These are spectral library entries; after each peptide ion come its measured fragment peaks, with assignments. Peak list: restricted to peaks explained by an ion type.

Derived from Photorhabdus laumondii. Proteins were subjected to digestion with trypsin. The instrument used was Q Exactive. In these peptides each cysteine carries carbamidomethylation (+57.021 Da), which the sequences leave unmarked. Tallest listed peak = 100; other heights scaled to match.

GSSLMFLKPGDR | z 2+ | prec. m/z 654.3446
104.053   15 = immonium M
120.081   11 = immonium F
145.061   5 = b2+
173.129   9 = internal-SL-CO
175.119   48 = y1+
183.113   3 = internal-SL-H2O
201.124   9 = internal-SL
214.082   41 = b3-H2O+
232.093   16 = b3+
242.187   4 = internal-LK
245.132   5 = internal-LM
251.122   4 = internal-MF-CO
261.158   4 = internal-FL
279.116   8 = internal-MF
317.182   19 = a4+
327.167   32 = b4-H2O+
332.162   6 = internal-SLM
345.177   22 = b4+
347.169   5 = y3+
392.199   5 = internal-LMF
398.205   5 = internal-KPGD
416.738   14 = y7++
427.193   8 = y4-NH3+
444.221   100 = y4+
448.224   6 = a5+
458.204   11 = b5-H2O+
476.217   9 = b5+
482.258   20 = y8++
538.801   12 = y9++
554.308   3 = y5-H2O+
555.293   4 = y5-NH3+
572.316   54 = y5+
582.317   16 = y10++
595.292   5 = a6+
623.285   6 = b6+
625.831   4 = y11++
645.341   6 = precursor-H2O++
685.401   59 = y6+
718.366   3 = b7-H2O+
736.376   4 = b7+
832.468   94 = y7+
946.488   3 = y8-NH3+
963.509   61 = y8+
1076.592   7 = y9+
1133.568   4 = b11+
1163.624   3 = y10+
Confidence: very high, 99%